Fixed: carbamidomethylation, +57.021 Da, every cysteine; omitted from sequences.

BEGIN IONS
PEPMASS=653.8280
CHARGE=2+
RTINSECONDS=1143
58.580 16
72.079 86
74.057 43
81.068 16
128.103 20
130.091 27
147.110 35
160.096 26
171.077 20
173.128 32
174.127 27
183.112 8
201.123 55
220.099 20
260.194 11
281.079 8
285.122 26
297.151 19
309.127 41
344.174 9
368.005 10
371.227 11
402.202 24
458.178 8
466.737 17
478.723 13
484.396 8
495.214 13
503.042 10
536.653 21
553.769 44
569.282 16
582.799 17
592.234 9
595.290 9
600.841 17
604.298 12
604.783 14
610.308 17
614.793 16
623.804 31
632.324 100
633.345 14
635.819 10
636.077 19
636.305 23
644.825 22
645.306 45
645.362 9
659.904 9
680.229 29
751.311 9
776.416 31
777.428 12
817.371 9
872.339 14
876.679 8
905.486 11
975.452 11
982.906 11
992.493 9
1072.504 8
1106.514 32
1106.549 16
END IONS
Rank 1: VTNSEDK[+43.0058]TELK (probable, 85%); something unlisted (outside chance, 15%)
Calculated mass: 1305.6412 Da
Error: +0.2 ppm
Explained peaks: y1 at 147.110, y2 at 260.194, y6 at 776.416, y8 at 992.493, y9 at 1106.549, y9^2 at 553.769, y10^2 at 604.298, b2 at 201.123, b4 at 402.202, b7 at 817.371, y3-18 at 371.227, y8-17 at 975.452, y10-18^2 at 595.290, b2-18 at 183.112, b3-18 at 297.151, a2 at 173.128, parent-18^2 at 644.825, parent-17^2 at 645.306, V immonium at 72.079

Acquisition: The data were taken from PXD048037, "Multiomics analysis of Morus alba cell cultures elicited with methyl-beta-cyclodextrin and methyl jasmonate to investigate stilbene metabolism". Taxonomy: Morus alba. Recorded for this sample: material: suspension culture cells; extract: total protein, phenol extraction, tryptic digest. enzyme=trypsin. MS/MS on 6550 iFunnel Q-TOF LC/MS, fragmentation by CID.